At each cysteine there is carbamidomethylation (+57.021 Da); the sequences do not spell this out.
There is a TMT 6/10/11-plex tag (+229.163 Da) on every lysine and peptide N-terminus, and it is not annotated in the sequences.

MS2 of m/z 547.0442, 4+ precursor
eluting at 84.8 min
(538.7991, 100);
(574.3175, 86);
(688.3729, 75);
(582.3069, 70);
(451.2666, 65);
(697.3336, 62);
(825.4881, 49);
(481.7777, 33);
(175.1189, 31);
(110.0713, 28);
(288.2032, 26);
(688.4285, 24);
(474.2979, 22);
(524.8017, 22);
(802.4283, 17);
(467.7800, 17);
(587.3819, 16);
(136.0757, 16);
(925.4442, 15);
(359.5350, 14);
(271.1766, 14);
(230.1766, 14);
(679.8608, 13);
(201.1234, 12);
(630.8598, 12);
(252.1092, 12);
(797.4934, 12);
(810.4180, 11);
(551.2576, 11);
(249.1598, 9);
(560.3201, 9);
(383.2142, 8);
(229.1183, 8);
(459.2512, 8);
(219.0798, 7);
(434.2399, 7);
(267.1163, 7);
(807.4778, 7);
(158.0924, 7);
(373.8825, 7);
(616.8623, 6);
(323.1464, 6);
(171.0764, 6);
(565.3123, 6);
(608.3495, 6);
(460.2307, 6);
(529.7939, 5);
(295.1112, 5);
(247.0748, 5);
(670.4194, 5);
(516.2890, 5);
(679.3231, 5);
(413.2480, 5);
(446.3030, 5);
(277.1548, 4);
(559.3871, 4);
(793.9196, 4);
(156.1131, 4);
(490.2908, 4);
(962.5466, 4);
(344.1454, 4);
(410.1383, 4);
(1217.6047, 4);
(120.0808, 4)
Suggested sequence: PFITHHNALDLDMYLR [high, 99%]
Calculated mass: 2184.1353 Da | Mass error: +5.7 ppm | Share of listed intensity explained: 89% | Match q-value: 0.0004 | Precursor neutral mass: 2184.148 Da
Labelled peaks: 110.0713 imm. H, 120.0808 imm. F, 136.0757 imm. Y, 158.0924 y1-NH3, 175.1189 y1, 201.1234 internal LD-CO, 219.0798 internal DM-CO, 229.1183 internal LD, 247.0748 internal DM, 249.1598 internal YL-CO, 252.1092 internal HN, 267.1163 internal MY-CO, 271.1766 y2-NH3, 277.1548 internal YL, 288.2032 y2, 295.1112 internal MY, 323.1464 internal HNA, 344.1454 internal DLD, 359.5350 b7^3, 383.2142 b8^3, 410.1383 internal DMY, 413.2480 b5^2, 434.2399 y3-NH3, 446.3030 a2, 451.2666 y3, 459.2512 b10^3, 474.2979 b2, 481.7777 b6^2, 529.7939 b7-H2O^2, 538.7991 b7^2, 559.3871 a3, 565.3123 b8-H2O^2, 574.3175 b8^2, 582.3069 y4, 587.3819 b3, 630.8598 b9^2, 670.4194 b4-H2O, 679.3231 y5-H2O, 679.8608 b10-NH3^2, 688.3729 b10^2, 688.4285 b4, 697.3336 y5, 793.9196 b12-NH3^2, 797.4934 a5, 802.4283 b12^2, 807.4778 b5-H2O, 810.4180 y6, 825.4881 b5, 925.4442 y7, 962.5466 b6

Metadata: The specimen is from Escherichia coli. Conditions of this sample: strain: DH5-alpha; material: cell lysate digest; medium: LB broth. Digested with trypsin. Instrument: Orbitrap Fusion (fragmentation by HCD).